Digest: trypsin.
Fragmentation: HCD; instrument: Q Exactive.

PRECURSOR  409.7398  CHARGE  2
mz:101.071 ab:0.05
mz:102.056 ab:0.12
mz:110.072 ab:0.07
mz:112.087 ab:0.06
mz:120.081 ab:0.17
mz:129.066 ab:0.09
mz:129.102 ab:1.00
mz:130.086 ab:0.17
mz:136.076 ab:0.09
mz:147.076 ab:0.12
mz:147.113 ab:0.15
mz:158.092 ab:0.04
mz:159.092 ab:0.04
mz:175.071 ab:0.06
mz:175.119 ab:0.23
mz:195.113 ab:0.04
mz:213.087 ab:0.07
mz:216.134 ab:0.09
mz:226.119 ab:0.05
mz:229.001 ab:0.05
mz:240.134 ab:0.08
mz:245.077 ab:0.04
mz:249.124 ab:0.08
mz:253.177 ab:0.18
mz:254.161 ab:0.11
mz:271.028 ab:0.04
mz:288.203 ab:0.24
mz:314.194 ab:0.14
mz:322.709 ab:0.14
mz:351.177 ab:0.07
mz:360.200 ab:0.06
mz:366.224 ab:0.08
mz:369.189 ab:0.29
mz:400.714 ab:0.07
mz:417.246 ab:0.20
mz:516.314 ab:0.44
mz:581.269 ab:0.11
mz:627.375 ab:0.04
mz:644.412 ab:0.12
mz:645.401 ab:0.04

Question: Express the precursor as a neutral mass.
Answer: (m/z − 1.00728) × 2 = 817.465 Da.

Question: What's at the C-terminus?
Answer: R, arginine.

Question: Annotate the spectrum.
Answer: 102.06 = imm E; 112.09 = imm R-NH3; 147.08 = a2; 158.09 = y1-NH3; 175.07 = b2; 175.12 = y1; 288.20 = y2; 314.19 = y5-NH3^2+; 322.71 = y5^2+; 366.22 = y6^2+; 417.25 = y3; 516.31 = y4; 644.41 = y5

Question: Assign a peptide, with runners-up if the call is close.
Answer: SSKVELR
Probability correct: 99%